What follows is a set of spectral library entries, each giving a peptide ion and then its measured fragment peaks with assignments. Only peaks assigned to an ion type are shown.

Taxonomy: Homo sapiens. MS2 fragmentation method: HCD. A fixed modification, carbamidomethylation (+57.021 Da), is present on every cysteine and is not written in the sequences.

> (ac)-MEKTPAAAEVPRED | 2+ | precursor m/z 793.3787
146.063	1	a1
174.058	4	b1
240.134	23	int(PAA)
258.144	9	int(EK)
303.101	3	b2
341.180	2	int(TPAA)
359.191	6	int(EKT)
413.183	1	b3-H2O
431.195	5	b3
499.212	3	y4-NH3
504.246	4	a4
514.232	12	b4-H2O
516.241	12	y4
527.761	3	y10²⁺
532.243	24	b4
578.283	3	y11²⁺
615.308	9	y5
642.330	2	y12²⁺
706.853	2	y13²⁺
726.860	1	b13²⁺
744.346	4	y6
784.371	2	parent-H2O²⁺
784.873	3	parent-H2O²⁺ iso1
815.386	8	y7
886.422	7	y8
957.463	6	y9
1054.513	100	y10
1137.542	4	y11-H2O
1155.561	24	y11
1283.659	2	y12
Confidence: 99%

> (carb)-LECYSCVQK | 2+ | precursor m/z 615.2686
101.071	9	immonium Q
102.055	7	immonium E
129.102	100	a1
130.086	16	y1-NH3
133.043	35	immonium C(cam)
136.076	28	immonium Y
147.113	25	y1
157.097	54	b1
257.160	18	y2-H2O
258.145	24	a2
275.171	22	y2
286.139	14	b2
374.240	18	y3
393.120	10	int(CYS-H2O)
411.134	10	int(CYS)
534.273	21	y4
621.303	44	y5
784.367	43	y6
944.395	27	y7
1055.424	7	y8-H2O
Confidence: 99%